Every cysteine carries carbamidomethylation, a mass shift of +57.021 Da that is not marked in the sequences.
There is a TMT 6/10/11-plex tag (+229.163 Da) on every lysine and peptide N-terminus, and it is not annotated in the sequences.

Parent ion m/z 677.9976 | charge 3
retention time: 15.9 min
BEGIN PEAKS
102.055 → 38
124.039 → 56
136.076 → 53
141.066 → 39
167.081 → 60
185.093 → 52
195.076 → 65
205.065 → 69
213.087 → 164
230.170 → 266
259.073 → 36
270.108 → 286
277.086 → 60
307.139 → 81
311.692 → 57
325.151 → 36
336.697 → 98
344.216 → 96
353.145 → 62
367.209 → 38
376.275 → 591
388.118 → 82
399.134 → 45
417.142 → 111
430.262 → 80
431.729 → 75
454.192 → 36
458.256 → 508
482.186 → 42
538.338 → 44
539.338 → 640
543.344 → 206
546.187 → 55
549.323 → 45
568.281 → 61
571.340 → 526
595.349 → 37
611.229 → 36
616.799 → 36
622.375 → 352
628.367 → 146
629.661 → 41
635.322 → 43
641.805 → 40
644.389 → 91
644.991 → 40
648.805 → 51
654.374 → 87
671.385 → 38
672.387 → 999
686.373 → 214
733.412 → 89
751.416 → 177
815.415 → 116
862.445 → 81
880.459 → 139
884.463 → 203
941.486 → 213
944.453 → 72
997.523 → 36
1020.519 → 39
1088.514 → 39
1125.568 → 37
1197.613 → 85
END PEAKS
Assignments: y1 +K (376.275), y2 +Y (539.338), y3 +M[Oxidation] (686.373), y4 +E (815.415), y5 +E (944.453), b1 +N (344.216), b2 +N (458.256), b3 +I (571.340), b4 +T (672.387), b6 +PD (884.463), b7 +G (941.486), b8 +M[Oxidation] (1088.514), y3-CH4SO (622.375), y4-CH4SO (751.416), y5-CH4SO (880.459), b4-H2O (654.374), a2 (430.262), a3 (543.344), a4 (644.389), internal-PD-CO (185.093), internal-GM[Oxidation] (205.065), internal-PD (213.087), internal-M[Oxidation]E-H2O (259.073), internal-PDG (270.108), internal-M[Oxidation]E (277.086), internal-PDGM[Oxidation] (417.142), internal-PDGM[Oxidation]E (546.187), imm. E (102.055), imm. Y (136.076), whole tag (230.170)
Assignment: NNITPDGM[Oxidation]EEM[Oxidation]YK - 99%
Modifications: oxidation on M8 and oxidation on M11 | Formula: C80[13C]8H140N18[15N]2O30S2 | Calculated mass: 2030.9695 Da | Mass error: +0.7 ppm | Intensity explained: 78% | Bond coverage: 11 of 12 | Protein: Large ribosomal subunit protein uL18 (RPL5, P22451) | Organism: Gallus gallus | Neutral mass: 2030.971 Da

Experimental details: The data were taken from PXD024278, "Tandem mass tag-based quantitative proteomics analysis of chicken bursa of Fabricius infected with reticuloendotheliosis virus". Origin (species): Gallus gallus. The sample: strain: specific-pathogen-free chicken; material: bursa of Fabricius; fraction: 5. Digested with trypsin. Instrument and fragmentation method: Q Exactive Plus, HCD.